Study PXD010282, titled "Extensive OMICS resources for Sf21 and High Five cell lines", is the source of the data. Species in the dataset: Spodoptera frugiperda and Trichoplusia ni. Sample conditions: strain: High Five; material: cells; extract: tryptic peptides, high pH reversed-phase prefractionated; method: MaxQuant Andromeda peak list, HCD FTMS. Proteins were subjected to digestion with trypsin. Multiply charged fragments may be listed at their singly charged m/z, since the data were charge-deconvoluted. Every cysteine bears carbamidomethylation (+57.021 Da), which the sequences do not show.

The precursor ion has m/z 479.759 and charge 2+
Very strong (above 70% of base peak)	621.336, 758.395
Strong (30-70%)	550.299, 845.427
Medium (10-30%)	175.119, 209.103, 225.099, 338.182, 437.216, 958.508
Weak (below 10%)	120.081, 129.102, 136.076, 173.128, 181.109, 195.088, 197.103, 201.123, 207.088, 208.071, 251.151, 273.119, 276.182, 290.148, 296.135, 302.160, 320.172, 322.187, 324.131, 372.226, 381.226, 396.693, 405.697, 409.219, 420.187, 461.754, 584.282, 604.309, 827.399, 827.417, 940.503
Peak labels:
- 175.12: y1 +R
- 290.15: y2 +D
- 437.22: y3 +F
- 550.30: y4 +I
- 621.34: y5 +A
- 758.40: y6 +H
- 845.43: y7 +S
- 201.12: b2 +IS
- 338.18: b3 +H
- 409.22: b4 +A
- 273.12: y2-NH3
- 420.19: y3-NH3
- 604.31: y5-NH3
- 827.42: y7-H2O
- 320.17: b3-H2O
- 173.13: a2
- 381.23: a4
- 958.51: p
- 181.11: int. HA-CO
- 197.10: int. SH-CO
- 207.09: int. SH-H2O
- 209.10: int. HA
- 225.10: int. SH
- 296.14: int. SHA
- 322.19: int. HAI
- 120.08: immonium F
First choice: ISHAIFDR
Estimated probability: 99%
Modifications: none | Chemical formula: C43H67N13O12 | Calculated mass: 957.5032 Da | Bond coverage: 7 of 7 | Measured neutral mass: 957.503 Da